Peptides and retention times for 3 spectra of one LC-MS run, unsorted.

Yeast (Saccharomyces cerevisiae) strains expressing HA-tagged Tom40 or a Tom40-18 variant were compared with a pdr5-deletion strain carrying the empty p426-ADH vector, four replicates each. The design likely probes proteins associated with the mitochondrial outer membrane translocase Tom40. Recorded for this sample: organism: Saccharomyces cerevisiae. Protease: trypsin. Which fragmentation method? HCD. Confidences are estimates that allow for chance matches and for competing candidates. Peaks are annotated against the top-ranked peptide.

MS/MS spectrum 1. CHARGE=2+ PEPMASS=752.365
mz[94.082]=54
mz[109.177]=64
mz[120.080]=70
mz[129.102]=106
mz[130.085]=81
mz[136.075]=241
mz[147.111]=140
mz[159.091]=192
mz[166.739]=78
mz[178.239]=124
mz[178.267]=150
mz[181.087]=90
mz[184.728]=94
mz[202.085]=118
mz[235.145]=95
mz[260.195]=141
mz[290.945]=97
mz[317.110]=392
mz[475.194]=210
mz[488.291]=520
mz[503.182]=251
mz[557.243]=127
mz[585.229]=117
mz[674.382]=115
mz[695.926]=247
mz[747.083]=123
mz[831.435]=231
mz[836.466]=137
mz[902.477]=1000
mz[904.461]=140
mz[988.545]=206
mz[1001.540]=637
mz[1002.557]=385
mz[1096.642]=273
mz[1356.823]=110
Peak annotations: {"y1 +K": 147.111, "y2 +I": 260.195, "y4 +PM": 488.291, "y7 +QNT": 831.435, "y8 +A": 902.477, "y9 +V": 1001.540, "b3 +DSN": 317.110, "b4 +W": 503.182, "y1-H2O": 129.102, "y1-NH3": 130.085, "b5-NH3": 585.229, "a4": 475.194, "W immonium": 159.091}
Likeliest peptide: DSNWVAQNTPMIK
How sure: 0.99
RT: 84.5 min

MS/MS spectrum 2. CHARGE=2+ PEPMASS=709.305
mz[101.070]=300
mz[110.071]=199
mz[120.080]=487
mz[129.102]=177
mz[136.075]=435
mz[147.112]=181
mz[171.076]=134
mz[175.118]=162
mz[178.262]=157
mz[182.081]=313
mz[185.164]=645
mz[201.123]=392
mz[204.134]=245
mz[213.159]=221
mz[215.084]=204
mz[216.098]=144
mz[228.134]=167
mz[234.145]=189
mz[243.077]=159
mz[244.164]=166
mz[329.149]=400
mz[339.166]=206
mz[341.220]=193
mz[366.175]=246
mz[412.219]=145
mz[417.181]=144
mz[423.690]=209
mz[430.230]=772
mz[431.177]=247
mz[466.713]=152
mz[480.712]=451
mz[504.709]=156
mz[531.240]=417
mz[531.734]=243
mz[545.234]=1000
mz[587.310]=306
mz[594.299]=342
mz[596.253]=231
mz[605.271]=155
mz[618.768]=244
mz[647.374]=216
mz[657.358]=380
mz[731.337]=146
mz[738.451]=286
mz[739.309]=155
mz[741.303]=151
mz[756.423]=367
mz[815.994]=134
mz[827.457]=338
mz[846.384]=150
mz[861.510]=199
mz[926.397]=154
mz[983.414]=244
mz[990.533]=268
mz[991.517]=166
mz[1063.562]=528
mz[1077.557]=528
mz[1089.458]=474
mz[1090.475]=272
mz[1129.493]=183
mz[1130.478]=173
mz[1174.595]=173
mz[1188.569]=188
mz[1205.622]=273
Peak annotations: {"y1 +Y": 182.081, "y2 +F": 329.149, "b3 +DLH": 366.175, "b6 +VEH": 731.337, "b7^2 +D": 423.690, "b8^2 +N": 480.712, "b9 +E": 1089.458, "b9^2": 545.234, "b10^2 +F": 618.768, "a2": 201.123, "H immonium": 110.071, "F immonium": 120.080, "Y immonium": 136.075}
Likeliest peptide: DLHVEHDNEFY
How sure: 0.99
RT: 75.7 min

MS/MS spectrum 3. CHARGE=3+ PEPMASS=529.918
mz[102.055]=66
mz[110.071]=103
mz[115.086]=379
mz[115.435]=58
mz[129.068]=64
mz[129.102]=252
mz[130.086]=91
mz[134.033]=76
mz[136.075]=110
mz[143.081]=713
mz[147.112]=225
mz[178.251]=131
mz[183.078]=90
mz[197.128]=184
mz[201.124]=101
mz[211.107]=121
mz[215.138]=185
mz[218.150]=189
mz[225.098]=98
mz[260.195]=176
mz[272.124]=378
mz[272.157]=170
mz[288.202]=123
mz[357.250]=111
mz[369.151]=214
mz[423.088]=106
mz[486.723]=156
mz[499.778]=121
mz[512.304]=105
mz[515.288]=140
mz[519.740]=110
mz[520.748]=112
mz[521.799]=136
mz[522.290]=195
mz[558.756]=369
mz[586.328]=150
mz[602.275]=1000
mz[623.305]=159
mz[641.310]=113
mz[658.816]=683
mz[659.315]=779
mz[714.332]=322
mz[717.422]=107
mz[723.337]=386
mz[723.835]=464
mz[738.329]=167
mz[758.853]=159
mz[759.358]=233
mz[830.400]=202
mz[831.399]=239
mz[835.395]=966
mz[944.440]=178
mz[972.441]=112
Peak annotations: {"y1 +K": 147.112, "y2 +A": 218.150, "y5 +YNQ": 623.305, "y6 +D": 738.329, "y7 +P": 835.395, "y8 +H": 972.441, "y8^2": 486.723, "y10^2 +GS": 558.756, "y11^2 +S": 602.275, "y12^2 +L": 658.816, "y13^2 +E": 723.337, "y14^2 +A": 758.853, "b2 +AA": 143.081, "b3 +E": 272.124, "y1-H2O": 129.102, "y1-NH3": 130.086, "y2-NH3": 201.124, "y13-H2O^2": 714.332, "a2": 115.086, "internal SH": 225.098, "internal SGSH": 369.151, "E immonium": 102.055, "H immonium": 110.071, "Y immonium": 136.075, "y12^2 iso1": 659.315, "y13^2 iso1": 723.835, "y14^2 iso1": 759.358}
Likeliest peptide: AAELSGSHPDYNQAK
How sure: 0.99
RT: 52.3 min